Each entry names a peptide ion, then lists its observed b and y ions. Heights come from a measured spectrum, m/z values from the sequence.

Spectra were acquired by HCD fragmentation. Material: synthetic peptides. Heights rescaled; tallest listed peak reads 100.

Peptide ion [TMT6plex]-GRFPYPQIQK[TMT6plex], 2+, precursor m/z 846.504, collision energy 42
287.192 8 b1
376.276 100 y1
443.293 60 b2
504.334 25 y2
538.298 11 b7^2
590.361 7 b3
617.418 25 y3
687.414 12 b4
842.530 55 y5
850.477 15 b5
1075.589 8 b7

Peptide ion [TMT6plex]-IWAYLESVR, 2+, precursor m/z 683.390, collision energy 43
175.119 100 y1
274.187 12 y2
343.254 80 b1
361.219 52 y3
490.262 10 y4
529.334 36 b2
600.371 64 b3
603.346 9 y5
763.434 49 b4
766.409 11 y6
837.446 16 y7
876.518 15 b5
1005.561 9 b6
1023.526 28 y8
1092.593 3 b7

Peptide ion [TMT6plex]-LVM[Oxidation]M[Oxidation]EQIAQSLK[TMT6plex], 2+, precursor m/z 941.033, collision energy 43
343.254 100 b1
376.276 51 y1
442.323 51 b2
489.360 19 y2
576.392 25 y3
589.358 5 b3
704.450 12 y4
775.488 17 y5
888.572 6 y6
1016.630 2 y7
1145.673 1 y8

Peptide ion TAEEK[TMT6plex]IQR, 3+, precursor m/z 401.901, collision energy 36
173.092 36 b2
175.119 42 y1
302.135 2 b3
303.178 12 y2
387.263 28 y4^2
416.262 13 y3
451.785 44 y5^2
516.306 100 y6^2
551.825 53 y7^2

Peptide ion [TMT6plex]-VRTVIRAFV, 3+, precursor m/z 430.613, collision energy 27
118.086 53 y1
243.174 100 b2^2
265.155 22 y2
293.697 16 b3^2
329.239 19 b1
343.232 12 b4^2
477.824 12 b6^2
492.293 19 y4
605.377 88 y5
704.445 34 y6
805.493 44 y7

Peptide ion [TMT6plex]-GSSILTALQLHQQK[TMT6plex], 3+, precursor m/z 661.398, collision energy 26
287.192 2 b1
316.700 3 y3^2
374.224 2 b2
376.276 35 y1
385.230 83 y4^2
441.772 32 y5^2
461.256 4 b3
504.334 71 y2
505.801 14 y6^2
562.343 11 y7^2
574.340 14 b4
597.861 5 y8^2
632.393 100 y3
648.385 5 y9^2
675.901 51 b11^2
687.424 20 b5
704.927 3 y10^2
739.930 52 b12^2
761.469 3 y11^2
769.452 95 y4
788.472 21 b6
803.959 16 b13^2
848.501 3 y13^2
859.509 51 b7
882.536 27 y5
972.593 27 b8
1010.594 14 y6
1100.651 35 b9
1123.678 3 y7
1194.716 3 y8
1213.735 33 b10

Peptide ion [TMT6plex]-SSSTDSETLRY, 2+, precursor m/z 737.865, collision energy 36
182.081 3 y1
317.202 22 b1
338.182 8 y2
404.234 11 b2
451.266 7 y3
491.266 13 b3
552.314 27 y4
592.314 12 b4
647.328 25 b10^2
681.357 4 y5
707.341 100 b5
768.389 79 y6
794.373 24 b6
883.416 5 y7
923.416 37 b7
984.463 4 y8
1024.463 22 b8
1071.495 6 y9
1137.547 8 b9
1158.527 14 y10

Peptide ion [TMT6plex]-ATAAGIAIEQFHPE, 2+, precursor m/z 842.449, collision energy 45
148.060 1 y1
245.113 33 y2
301.207 17 b1
382.172 3 y3
402.255 19 b2
473.292 26 b3
544.329 27 b4
601.351 100 b5
714.435 54 b6
785.472 64 b7
898.556 10 b8
1027.599 7 b9